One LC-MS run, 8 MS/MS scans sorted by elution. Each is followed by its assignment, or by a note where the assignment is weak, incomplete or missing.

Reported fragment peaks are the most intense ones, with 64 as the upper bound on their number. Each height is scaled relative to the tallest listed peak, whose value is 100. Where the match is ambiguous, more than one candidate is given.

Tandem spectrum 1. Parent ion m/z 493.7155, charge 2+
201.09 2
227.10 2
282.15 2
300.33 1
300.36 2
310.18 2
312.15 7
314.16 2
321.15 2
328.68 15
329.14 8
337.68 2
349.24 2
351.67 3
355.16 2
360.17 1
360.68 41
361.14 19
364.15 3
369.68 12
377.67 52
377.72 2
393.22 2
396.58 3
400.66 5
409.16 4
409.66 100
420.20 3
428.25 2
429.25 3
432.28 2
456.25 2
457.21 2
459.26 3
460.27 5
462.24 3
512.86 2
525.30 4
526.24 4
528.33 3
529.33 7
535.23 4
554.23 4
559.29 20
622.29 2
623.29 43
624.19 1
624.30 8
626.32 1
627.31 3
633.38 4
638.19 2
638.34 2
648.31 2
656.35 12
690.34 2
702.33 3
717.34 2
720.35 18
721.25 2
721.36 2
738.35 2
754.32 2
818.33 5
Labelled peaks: 526.24 is y4+ | 623.29 is y5+ | 312.15 is y5++ | 201.09 is b2+ | 364.15 is b3+ | 428.25 is y4-H3PO4+ | 525.30 is y5-H3PO4+ | 721.25 is b6-H2O+
Peptide call: EAYPT[Phospho]PTK [favoured, 80%]; alternatively EAYPTPT[Phospho]K [outside chance, 5%]
Same sequence; the site is what is uncertain.

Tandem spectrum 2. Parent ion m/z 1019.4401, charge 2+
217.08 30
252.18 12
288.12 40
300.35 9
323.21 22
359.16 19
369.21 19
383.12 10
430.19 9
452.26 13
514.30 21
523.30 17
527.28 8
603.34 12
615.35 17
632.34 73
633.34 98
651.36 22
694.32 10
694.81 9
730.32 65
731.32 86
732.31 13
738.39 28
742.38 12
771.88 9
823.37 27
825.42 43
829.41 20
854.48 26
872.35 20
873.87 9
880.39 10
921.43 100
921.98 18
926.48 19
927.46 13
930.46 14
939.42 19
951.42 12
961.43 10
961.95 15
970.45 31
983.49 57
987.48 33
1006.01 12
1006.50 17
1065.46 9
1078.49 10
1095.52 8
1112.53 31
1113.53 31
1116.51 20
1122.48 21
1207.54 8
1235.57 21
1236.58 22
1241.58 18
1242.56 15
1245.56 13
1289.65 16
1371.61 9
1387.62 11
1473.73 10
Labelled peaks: 514.30 is y4+ | 615.35 is y5+ | 854.48 is y8+ | 1078.49 is y10+ | 1387.62 is y13+ | 694.32 is y13++ | 1289.65 is y13-H3PO4+ | 1473.73 is y15-H3PO4+ | 970.45 is parent-H3PO4++
Peptide call: GNKS[Phospho]PSPPDGS[Phospho]PAATPEIR [probable, 90%]
Elemental formula: C79H130N24O35P2 | Backbone bonds with an ion: 5 of 18 | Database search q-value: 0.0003

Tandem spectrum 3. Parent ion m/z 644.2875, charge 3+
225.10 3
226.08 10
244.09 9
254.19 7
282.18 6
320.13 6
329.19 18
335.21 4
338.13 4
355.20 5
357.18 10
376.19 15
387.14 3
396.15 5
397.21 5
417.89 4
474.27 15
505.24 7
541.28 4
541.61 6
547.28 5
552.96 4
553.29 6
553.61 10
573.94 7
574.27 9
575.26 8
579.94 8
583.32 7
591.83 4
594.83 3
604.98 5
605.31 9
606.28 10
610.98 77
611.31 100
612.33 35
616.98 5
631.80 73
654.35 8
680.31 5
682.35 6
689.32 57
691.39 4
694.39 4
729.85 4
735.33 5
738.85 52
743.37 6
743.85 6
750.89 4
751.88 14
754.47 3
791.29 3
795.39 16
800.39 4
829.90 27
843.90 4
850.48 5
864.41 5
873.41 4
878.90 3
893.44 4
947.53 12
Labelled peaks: 376.19 is y4+ | 505.24 is y5+ | 606.28 is y6+ | 735.33 is y7+ | 575.26 is y10++ | 631.80 is y11++ | 689.32 is y12++ | 738.85 is y13++ | 795.39 is y14++ | 680.31 is y12-H2O++ | 729.85 is y13-H2O++ | 829.90 is y15-H3PO4++ | 873.41 is y16-H3PO4++ | 244.09 is b3-H3PO4+ | 357.18 is b4-H3PO4+
Peptide call: SSS[Phospho]LVDIREEETEGGSR [probable, 95%]
Elemental formula: C73H124N23O36P | Backbone bonds with an ion: 9 of 16 | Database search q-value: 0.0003

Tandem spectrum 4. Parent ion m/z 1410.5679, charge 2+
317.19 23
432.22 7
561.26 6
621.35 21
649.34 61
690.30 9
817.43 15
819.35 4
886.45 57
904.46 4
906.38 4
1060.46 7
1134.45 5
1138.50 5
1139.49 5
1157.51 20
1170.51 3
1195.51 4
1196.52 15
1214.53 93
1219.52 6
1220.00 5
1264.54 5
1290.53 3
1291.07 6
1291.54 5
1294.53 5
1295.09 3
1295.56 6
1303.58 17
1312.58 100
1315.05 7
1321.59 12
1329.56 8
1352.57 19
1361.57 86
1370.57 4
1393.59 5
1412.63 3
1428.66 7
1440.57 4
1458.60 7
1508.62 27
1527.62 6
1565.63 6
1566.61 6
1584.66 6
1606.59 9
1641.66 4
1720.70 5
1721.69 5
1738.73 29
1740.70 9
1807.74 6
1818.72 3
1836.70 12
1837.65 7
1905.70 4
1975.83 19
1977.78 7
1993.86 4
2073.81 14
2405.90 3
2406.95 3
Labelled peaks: 317.19 is y3+ | 432.22 is y4+ | 561.26 is y5+ | 690.30 is y6+ | 819.35 is y7+ | 906.38 is y8+ | 1060.46 is y10+ | 1157.51 is y11+ | 1214.53 is y12+ | 1329.56 is y13+ | 1458.60 is y14+ | 1836.70 is y18+ | 649.34 is b8+ | 817.43 is b10+ | 1138.50 is b13+ | 1606.59 is b17+ | 1139.49 is y11-H2O+ | 1196.52 is y12-H2O+ | 1527.62 is y15-H3PO4+ | 1584.66 is y16-H3PO4+ | 1641.66 is y17-H3PO4+ | 1738.73 is y18-H3PO4+ | 1905.70 is y19-H3PO4+ | 2073.81 is y21-H3PO4+ | 1134.45 is y23-H3PO4++ | 1290.53 is y27-H3PO4++ | 886.45 is b11-H3PO4+ | 1264.54 is b15-H3PO4+ | 1393.59 is b16-H3PO4+ | 1508.62 is b17-H3PO4+ | 1565.63 is b18-H3PO4+ | 621.35 is a8+ | 1361.57 is parent-H3PO4++
Peptide call: AAAAGLGHPAS[Phospho]PGGS[Phospho]EDGPPGSEEEDAAR [secure, 99%]
Elemental formula: C108H168N34O51P2 | Backbone bonds with an ion: 15 of 28 | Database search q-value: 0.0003

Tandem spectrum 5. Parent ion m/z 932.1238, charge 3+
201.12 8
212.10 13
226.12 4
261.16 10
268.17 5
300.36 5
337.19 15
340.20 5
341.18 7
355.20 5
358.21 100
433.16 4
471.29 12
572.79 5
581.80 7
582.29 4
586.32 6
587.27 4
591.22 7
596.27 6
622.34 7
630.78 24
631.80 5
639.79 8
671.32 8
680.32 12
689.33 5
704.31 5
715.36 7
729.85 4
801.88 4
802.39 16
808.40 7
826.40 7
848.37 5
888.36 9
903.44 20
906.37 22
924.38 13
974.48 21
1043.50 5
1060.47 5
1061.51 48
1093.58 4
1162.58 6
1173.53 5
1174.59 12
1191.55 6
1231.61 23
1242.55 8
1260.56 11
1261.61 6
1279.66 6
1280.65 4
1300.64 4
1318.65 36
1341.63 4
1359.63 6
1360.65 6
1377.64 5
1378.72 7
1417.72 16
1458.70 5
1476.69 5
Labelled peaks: 261.16 is y2+ | 358.21 is y3+ | 471.29 is y4+ | 586.32 is y5+ | 715.36 is y6+ | 802.39 is y7+ | 903.44 is y8+ | 974.48 is y9+ | 1061.51 is y10+ | 1174.59 is y11+ | 1231.61 is y12+ | 1318.65 is y13+ | 1417.72 is y14+ | 924.38 is b8+ | 1191.55 is b11+ | 596.27 is b11++ | 639.79 is b12++ | 1377.64 is b13+ | 689.33 is b13++ | 1476.69 is b14+ | 340.20 is y3-H2O+ | 341.18 is y3-NH3+ | 1043.50 is y10-H2O+ | 1300.64 is y13-H2O+ | 826.40 is b8-H3PO4+ | 906.37 is b8-H2O+ | 1173.53 is b11-H2O+ | 587.27 is b11-H2O++ | 1260.56 is b12-H2O+ | 630.78 is b12-H2O++ | 1279.66 is b13-H3PO4+ | 1359.63 is b13-H2O+ | 680.32 is b13-H2O++ | 1378.72 is b14-H3PO4+ | 1458.70 is b14-H2O+ | 729.85 is b14-H2O++ | 801.88 is b16-H2O++ | 201.12 is a2+ | 212.10 is int. PN | 268.17 is int. PGL | 355.20 is int. PGLS | 433.16 is int. TSED
Peptide call: EVSS[Phospho]RPSTPGLSVVSGISATSEDIPNK [uncertain, 40%]; alternatively EVS[Phospho]SRPSTPGLSVVSGISATSEDIPNK [outside chance, 35%]; alternatively EVSSRPS[Phospho]TPGLSVVSGISATSEDIPNK [outside chance, 10%]; alternatively EVSSRPST[Phospho]PGLSVVSGISATSEDIPNK [outside chance, 10%]
Same sequence; the site is what is uncertain.

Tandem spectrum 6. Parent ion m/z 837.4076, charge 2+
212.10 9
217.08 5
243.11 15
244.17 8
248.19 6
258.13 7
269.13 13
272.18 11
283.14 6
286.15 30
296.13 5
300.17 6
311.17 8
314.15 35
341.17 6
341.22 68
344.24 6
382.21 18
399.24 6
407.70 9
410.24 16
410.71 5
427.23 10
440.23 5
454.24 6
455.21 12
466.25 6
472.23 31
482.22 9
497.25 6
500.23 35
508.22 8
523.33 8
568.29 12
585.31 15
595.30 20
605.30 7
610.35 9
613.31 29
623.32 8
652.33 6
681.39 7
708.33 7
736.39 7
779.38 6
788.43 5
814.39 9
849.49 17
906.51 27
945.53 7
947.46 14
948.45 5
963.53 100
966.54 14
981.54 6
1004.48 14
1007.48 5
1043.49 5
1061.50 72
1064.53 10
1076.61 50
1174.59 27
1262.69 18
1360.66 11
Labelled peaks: 244.17 is y2+ | 341.22 is y3+ | 508.22 is y4+ | 708.33 is y6+ | 779.38 is y7+ | 947.46 is y9+ | 1004.48 is y10+ | 1061.50 is y11+ | 1174.59 is y12+ | 1360.66 is y13+ | 243.11 is b4+ | 314.15 is b5+ | 500.23 is b6+ | 613.31 is b7+ | 410.24 is y4-H3PO4+ | 523.33 is y5-H3PO4+ | 610.35 is y6-H3PO4+ | 681.39 is y7-H3PO4+ | 849.49 is y9-H3PO4+ | 906.51 is y10-H3PO4+ | 963.53 is y11-H3PO4+ | 1043.49 is y11-H2O+ | 1076.61 is y12-H3PO4+ | 1262.69 is y13-H3PO4+ | 296.13 is b5-H2O+ | 482.22 is b6-H2O+ | 595.30 is b7-H2O+ | 652.33 is b8-H2O+ | 286.15 is a5+ | 472.23 is a6+ | 585.31 is a7+ | 212.10 is int. GGP | 258.13 is int. AW | 272.18 is int. WL-CO | 283.14 is int. GGPA | 300.17 is int. WL
Peptide call: GGAGAWLGGPAASLS[Phospho]PPK [secure, 99%]
Elemental formula: C72H113N20O24P | Backbone bonds with an ion: 11 of 17 | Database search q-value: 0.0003

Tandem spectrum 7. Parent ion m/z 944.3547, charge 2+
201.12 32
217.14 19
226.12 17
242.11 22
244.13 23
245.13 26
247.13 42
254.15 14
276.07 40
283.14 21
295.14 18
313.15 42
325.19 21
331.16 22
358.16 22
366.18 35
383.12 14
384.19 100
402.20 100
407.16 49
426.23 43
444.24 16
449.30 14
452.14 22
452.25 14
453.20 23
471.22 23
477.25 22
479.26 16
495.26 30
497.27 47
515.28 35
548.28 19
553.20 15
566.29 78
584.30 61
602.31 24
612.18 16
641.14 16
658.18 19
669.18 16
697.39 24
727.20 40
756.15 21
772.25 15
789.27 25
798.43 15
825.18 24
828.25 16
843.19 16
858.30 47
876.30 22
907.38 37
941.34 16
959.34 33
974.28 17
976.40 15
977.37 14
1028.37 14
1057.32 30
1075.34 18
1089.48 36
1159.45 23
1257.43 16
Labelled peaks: 247.13 is y2+ | 407.16 is y3+ | 244.13 is b3+ | 331.16 is b4+ | 402.20 is b5+ | 515.28 is b6+ | 974.28 is y8-H3PO4+ | 1075.34 is y9-H3PO4+ | 226.12 is b3-H2O+ | 313.15 is b4-H2O+ | 384.19 is b5-H2O+ | 497.27 is b6-H2O+ | 584.30 is b7-H2O+ | 697.39 is b8-H2O+ | 798.43 is b9-H2O+
Peptide call: AATSAISITSS[Phospho]DS[Phospho]EC[Carbamidomethyl]DI [outside chance, 35%]; alternatively AATSAISITS[Phospho]SDS[Phospho]EC[Carbamidomethyl]DI [outside chance, 25%]; alternatively AATSAISITS[Phospho]S[Phospho]DSEC[Carbamidomethyl]DI [outside chance, 20%]; alternatively AATSAISIT[Phospho]SSDS[Phospho]EC[Carbamidomethyl]DI [outside chance, 5%]
Same sequence; the site is what is uncertain.

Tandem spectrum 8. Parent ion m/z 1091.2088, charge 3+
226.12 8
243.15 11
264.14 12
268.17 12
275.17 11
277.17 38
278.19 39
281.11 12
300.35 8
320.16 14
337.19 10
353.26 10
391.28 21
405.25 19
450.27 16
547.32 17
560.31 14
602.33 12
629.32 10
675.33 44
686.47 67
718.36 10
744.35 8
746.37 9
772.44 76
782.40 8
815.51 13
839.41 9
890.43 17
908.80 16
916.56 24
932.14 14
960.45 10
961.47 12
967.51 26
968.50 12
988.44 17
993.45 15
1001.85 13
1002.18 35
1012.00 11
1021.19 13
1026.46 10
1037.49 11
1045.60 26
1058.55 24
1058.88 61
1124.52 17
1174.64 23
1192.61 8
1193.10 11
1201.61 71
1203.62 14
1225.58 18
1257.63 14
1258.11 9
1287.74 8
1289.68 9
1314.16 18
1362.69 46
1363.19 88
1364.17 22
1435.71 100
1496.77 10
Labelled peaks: 275.17 is y3+ | 675.33 is y7+ | 746.37 is y8+ | 890.43 is y10+ | 1037.49 is y11+ | 1124.52 is y12+ | 1225.58 is y13+ | 1435.71 is y15+ | 718.36 is y15++ | 782.40 is y16++ | 1201.61 is y24++ | 1314.16 is y26++ | 1362.69 is y27++ | 268.17 is b3+ | 1192.61 is y24-H2O++ | 1193.10 is y24-NH3++ | 450.27 is b5-H3PO4+ | 547.32 is b6-H3PO4+ | 772.44 is b8-H3PO4+ | 1496.77 is b15-H3PO4+ | 1058.55 is parent-H3PO4+++ | 226.12 is int. PQ | 243.15 is int. NK | 1058.88 is parent-H3PO4+++ isotope | 1363.19 is y27++ isotope
Peptide call: LGPIS[Phospho]PPQPPSVSAWNKPLTSFGSAPSSEGAK [probable, 90%]
Elemental formula: C144H224N37O48P | Backbone bonds with an ion: 13 of 31 | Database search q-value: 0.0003

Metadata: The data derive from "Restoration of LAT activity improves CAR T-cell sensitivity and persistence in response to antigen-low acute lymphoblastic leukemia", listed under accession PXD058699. Sample from Homo sapiens. The sample: strain: Jurkat (CD22BBz CAR clone) co-incubated with NALM6; material: cells; time: 15 min co-incubation; extract: phosphopeptides (TiO2 and Fe-NTA enrichment); fraction: high pH fraction 6. Digestion protease: trypsin. Spectra were recorded on Q Exactive HF-X using HCD fragmentation.